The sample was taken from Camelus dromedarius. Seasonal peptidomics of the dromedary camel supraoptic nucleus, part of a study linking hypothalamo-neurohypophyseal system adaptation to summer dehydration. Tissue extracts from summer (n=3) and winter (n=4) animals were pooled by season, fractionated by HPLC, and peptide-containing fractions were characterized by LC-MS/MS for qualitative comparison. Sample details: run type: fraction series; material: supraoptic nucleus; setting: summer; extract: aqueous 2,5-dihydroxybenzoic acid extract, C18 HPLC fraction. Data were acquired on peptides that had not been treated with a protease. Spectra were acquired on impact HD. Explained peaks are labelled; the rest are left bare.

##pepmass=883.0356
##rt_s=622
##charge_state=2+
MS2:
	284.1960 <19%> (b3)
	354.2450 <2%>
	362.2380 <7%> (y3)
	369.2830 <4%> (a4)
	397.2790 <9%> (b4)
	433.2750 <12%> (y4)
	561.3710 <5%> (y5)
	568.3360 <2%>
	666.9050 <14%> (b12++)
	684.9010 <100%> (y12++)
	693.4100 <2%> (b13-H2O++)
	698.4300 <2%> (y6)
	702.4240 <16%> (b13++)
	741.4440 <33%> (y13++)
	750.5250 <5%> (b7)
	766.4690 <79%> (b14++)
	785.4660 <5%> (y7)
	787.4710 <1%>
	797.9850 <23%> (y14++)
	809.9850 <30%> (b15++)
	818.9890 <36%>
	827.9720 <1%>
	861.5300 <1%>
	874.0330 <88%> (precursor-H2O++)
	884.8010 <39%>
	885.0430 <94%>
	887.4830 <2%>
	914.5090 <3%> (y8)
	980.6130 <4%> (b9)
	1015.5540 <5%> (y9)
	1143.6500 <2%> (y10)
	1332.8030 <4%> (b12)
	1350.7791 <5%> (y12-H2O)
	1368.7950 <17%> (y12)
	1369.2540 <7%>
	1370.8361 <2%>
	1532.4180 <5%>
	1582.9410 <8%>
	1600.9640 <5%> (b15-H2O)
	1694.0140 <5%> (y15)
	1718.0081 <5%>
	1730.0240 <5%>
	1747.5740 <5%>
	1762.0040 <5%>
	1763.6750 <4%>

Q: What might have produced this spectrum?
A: AVLLPKKTESHKAKSK (prob. 0.99)

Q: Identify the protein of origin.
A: Histone H2A (Cadr_000024877, A0A5N4CPA9), residues 114 to 129.

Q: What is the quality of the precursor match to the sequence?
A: We calculate m/z 883.0384, so the error is -3.1 ppm.

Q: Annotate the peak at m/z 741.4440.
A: At m/z 741.4440: y13++, corresponding to the last 13 residues (LPKKTESHKAKSK), charge 2+.

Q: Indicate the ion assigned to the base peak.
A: mz=684.9010; ion=y12++; description=the last 12 residues (PKKTESHKAKSK), charge 2+